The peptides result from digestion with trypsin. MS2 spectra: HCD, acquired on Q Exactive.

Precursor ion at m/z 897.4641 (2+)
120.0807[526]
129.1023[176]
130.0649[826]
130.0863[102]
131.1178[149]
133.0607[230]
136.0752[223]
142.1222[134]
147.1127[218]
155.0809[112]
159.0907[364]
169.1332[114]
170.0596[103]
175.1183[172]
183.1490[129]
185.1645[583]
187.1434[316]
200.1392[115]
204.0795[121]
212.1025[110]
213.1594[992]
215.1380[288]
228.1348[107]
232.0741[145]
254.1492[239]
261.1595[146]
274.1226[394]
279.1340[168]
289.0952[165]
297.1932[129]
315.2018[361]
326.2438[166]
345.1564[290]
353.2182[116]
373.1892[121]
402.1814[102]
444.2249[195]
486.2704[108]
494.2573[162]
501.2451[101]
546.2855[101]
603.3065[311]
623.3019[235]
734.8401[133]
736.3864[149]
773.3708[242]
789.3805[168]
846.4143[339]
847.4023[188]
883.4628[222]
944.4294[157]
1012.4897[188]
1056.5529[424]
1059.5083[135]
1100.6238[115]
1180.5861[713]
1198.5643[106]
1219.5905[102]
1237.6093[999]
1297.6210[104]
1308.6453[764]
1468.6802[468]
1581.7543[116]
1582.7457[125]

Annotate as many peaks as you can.
120.0807: Imm-F
129.1023: y1-H2O
130.0863: y1-NH3
147.1127: y1
155.0809: internal GP
185.1645: a2
204.0795: internal C[Carbamidomethyl]A-CO
213.1594: b2
232.0741: internal C[Carbamidomethyl]A
261.1595: internal FI
274.1226: internal IC[Carbamidomethyl]
289.0952: internal C[Carbamidomethyl]AG
326.2438: b3
345.1564: internal IC[Carbamidomethyl]A
373.1892: internal VIC[Carbamidomethyl]
402.1814: internal IC[Carbamidomethyl]AG
444.2249: internal VIC[Carbamidomethyl]A
486.2704: b4
494.2573: y4
623.3019: y5
734.8401: y13^2
736.3864: y6
883.4628: y7
1012.4897: y8
1180.5861: y10
1219.5905: y11-H2O
1237.6093: y11
1308.6453: y12
1468.6802: y13
1581.7543: y14
1582.7457: y14+i

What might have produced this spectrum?
LVIC[Carbamidomethyl]AGPAEFIEEAFK
Probability correct: 99%

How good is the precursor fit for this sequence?
+3.7 ppm, based on a calculated m/z of 897.4608.

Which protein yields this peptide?
(thale cress) hypothetical protein (AT9943_LOCUS16979, A0A7G2F1J5), residues 372 to 387; number of other genes with the same peptide: 5.